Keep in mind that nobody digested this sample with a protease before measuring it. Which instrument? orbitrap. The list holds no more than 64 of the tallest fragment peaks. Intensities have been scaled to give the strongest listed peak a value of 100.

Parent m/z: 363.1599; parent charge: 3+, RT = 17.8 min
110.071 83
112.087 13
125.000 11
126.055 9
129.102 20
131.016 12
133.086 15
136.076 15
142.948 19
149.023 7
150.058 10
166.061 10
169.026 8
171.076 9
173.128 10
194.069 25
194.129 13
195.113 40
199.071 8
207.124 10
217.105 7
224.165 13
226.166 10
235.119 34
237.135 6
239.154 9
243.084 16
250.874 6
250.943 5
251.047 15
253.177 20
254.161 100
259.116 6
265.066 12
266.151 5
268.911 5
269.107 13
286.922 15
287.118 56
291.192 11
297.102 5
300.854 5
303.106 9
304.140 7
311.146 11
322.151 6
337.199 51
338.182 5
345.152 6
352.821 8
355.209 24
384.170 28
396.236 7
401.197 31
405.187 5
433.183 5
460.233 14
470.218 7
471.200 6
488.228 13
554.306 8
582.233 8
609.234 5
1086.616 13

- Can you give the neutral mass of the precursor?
  It comes to 1086.458 Da, via (m/z − 1.00728) × 3.

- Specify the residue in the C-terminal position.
  Methionine, written M.

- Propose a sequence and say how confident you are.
  RPM[Oxidation]SESPHM
Confidence: 99%

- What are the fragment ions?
  b2 254.161
imm H 110.071
y2 287.118
b3-CH4SO 337.199
b3 401.197
y3 384.170
a4 460.233
imm R-NH3 112.087
y2-H2O 269.107
b4 488.228
y1 150.058
a2 226.166
y5-H2O 582.233
int. SPH-H2O 304.140
b4-H2O 470.218
b2-NH3 237.135
int. SPH 322.151
y4 471.200

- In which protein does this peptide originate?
  mRNA decay activator protein ZFP36L1 (ZFP36L1, Q07352), residues 280 to 288.

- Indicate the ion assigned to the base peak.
  The identity of the m/z 254.161 peak is b2: the first 2 residues (RP), charge 1+.

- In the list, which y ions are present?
  y1, y2, y3 and y4.